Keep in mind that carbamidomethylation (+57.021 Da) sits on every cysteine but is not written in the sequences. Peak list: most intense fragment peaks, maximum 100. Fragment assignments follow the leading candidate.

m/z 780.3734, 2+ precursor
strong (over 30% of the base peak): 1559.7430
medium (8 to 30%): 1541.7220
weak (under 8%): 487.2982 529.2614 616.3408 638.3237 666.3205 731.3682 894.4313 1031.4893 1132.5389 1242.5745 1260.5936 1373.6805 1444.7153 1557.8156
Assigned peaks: y4 487.2982, y5 +E 616.3408, y6 +D 731.3682, y7 +Y 894.4313, y8 +H 1031.4893, y9 +T 1132.5389, y10 +Q 1260.5936, y11 +L 1373.6805, y12 +A 1444.7153, b5 529.2614, b6 +H 666.3205, y10-H2O 1242.5745, a6 638.3237, p 1559.7430
Peptide: DALQTHYDELQAR
Estimated confidence: very high, 99%
Mods: none
Error: -3.4 ppm
Bonds covered: 9 of 12
Protein match: Golgin subfamily A member 3 (GOLGA3, Q08378)
Location: 741-753
Residues whose order the peaks leave open: L10-R13

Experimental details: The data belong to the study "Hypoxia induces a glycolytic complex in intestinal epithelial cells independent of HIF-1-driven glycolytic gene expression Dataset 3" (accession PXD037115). Source species: Homo sapiens. Sample conditions: strain: Caco-2; material: cells. Peptides were produced with trypsin as the protease. Source instrument: Q Exactive. Multiply charged fragments may be listed at their singly charged m/z, since the data were charge-deconvoluted.